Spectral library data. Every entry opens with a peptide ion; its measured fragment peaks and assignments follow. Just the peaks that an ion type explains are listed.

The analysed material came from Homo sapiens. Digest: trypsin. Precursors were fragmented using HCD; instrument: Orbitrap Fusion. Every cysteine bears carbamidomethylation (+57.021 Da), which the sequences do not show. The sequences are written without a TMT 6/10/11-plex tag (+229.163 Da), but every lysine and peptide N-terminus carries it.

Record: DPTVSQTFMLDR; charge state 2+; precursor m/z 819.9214
mz: 120.080, int: 224 imm(F)
mz: 158.093, int: 71 y1-NH3
mz: 171.113, int: 48 internal PT-CO
mz: 175.119, int: 664 y1
mz: 199.108, int: 50 internal PT
mz: 230.170, int: 372 tag ion
mz: 273.119, int: 77 y2-NH3
mz: 290.145, int: 48 y2
mz: 345.196, int: 855 b1
mz: 360.158, int: 31 internal MLD
mz: 386.206, int: 51 y3-NH3
mz: 534.270, int: 57 y4
mz: 543.295, int: 133 b3
mz: 614.367, int: 51 a4
mz: 642.364, int: 158 b4
mz: 681.338, int: 54 y5
mz: 729.395, int: 90 b5
mz: 782.384, int: 59 y6
mz: 810.915, int: 42 precursor-H2O(2+)
mz: 857.455, int: 67 b6
mz: 910.440, int: 31 y7
mz: 940.495, int: 57 b7-H2O
mz: 958.501, int: 94 b7
mz: 997.473, int: 146 y8
mz: 1096.540, int: 93 y9
mz: 1105.571, int: 97 b8
mz: 1197.597, int: 41 y10
mz: 1236.607, int: 55 b9
mz: 1276.641, int: 79 y11-H2O
mz: 1277.627, int: 70 y11-NH3
mz: 1294.644, int: 1000 y11
mz: 1464.728, int: 48 b11
Certainty: high

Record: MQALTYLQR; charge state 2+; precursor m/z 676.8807
mz: 136.075, int: 509 imm(Y)
mz: 158.091, int: 108 y1-NH3
mz: 175.118, int: 608 y1
mz: 230.170, int: 1000 tag ion
mz: 286.150, int: 109 y2-NH3
mz: 303.177, int: 101 y2
mz: 333.217, int: 185 a1
mz: 399.230, int: 55 y3-NH3
mz: 416.260, int: 59 y3
mz: 461.271, int: 62 a2
mz: 489.268, int: 147 b2
mz: 560.304, int: 291 b3
mz: 579.324, int: 85 y4
mz: 673.389, int: 250 b4
mz: 680.371, int: 122 y5
mz: 756.420, int: 239 b5-H2O
mz: 774.431, int: 387 b5
mz: 793.458, int: 64 y6
mz: 864.497, int: 128 y7
mz: 919.490, int: 136 b6-H2O
mz: 937.507, int: 233 b6
mz: 992.549, int: 195 y8
mz: 1050.591, int: 80 b7
Certainty: high

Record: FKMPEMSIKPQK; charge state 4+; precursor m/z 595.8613
mz: 120.080, int: 106 imm(F)
mz: 230.169, int: 883 tag ion
mz: 367.750, int: 99 b2(2+)
mz: 376.275, int: 1000 y1
mz: 433.272, int: 124 b3(2+)
mz: 479.823, int: 54 y4(2+)
mz: 487.306, int: 58 y2-NH3
mz: 504.330, int: 102 y2
mz: 546.314, int: 124 b5(2+)
mz: 594.015, int: 65 b9(3+)
mz: 601.384, int: 540 y3
mz: 611.833, int: 49 b6(2+)
mz: 645.404, int: 55 y7(2+)
mz: 655.355, int: 92 b7(2+)
mz: 703.394, int: 123 b8-NH3(2+)
mz: 758.452, int: 121 y9(2+)
mz: 814.960, int: 50 y10-H2O(2+)
mz: 815.465, int: 72 y10-NH3(2+)
mz: 915.510, int: 65 internal PEMSIK
Certainty: high